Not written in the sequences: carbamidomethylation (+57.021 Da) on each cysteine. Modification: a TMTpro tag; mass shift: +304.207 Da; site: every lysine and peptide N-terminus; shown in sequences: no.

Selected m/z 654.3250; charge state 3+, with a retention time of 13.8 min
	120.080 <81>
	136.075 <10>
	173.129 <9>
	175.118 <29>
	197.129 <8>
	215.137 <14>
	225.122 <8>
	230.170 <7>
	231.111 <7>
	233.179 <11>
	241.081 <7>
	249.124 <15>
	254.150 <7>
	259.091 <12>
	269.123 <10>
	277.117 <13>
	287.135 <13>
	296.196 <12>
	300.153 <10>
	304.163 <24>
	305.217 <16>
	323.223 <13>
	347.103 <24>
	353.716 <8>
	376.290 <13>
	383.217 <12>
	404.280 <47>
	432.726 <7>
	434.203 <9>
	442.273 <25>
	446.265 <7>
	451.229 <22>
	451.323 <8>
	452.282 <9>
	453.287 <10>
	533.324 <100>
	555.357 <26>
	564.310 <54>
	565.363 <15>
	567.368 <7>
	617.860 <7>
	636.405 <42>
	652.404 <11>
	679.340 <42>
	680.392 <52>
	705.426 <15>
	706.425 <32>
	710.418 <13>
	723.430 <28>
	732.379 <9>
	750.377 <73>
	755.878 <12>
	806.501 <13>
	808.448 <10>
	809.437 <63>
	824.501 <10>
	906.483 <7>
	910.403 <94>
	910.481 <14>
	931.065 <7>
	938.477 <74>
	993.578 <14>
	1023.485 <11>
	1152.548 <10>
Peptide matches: {"VEFEELCADLFER": "99%"}
Chemical formula: C81[13C]7H134N18[15N]2O28S
Precursor mass error: -2.1 ppm
Intensity explained: 65%
Cleavages seen: 12 of 12
Source protein: Hypoxia up-regulated protein 1 (HYOU1, Q9Y4L1)
Residues: 346-358
Protein's organism: Homo sapiens
Measured neutral mass: 1959.953 Da
Order not shown by the fragments: none
Fragment assignments:
  175.118 y1
  304.163 y2
  451.229 y3
  564.310 y4
  679.340 y5
  750.377 y6
  910.403 y7
  1023.485 y8
  1152.548 y9
  404.280 b1
  533.324 b2
  680.392 b3
  809.437 b4
  938.477 b5
  287.135 y2-NH3
  434.203 y3-NH3
  376.290 a1
  652.404 a3
  910.481 a5
  241.081 internal EE-H2O
  249.124 internal EF-CO
  259.091 internal EE
  277.117 internal EF
  300.153 internal ADL
  347.103 internal CAD
  120.080 Imm-F

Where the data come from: This sample is of Homo sapiens origin. The sample was digested using trypsin. Acquisition details: instrument Orbitrap Astral, fragmentation HCD.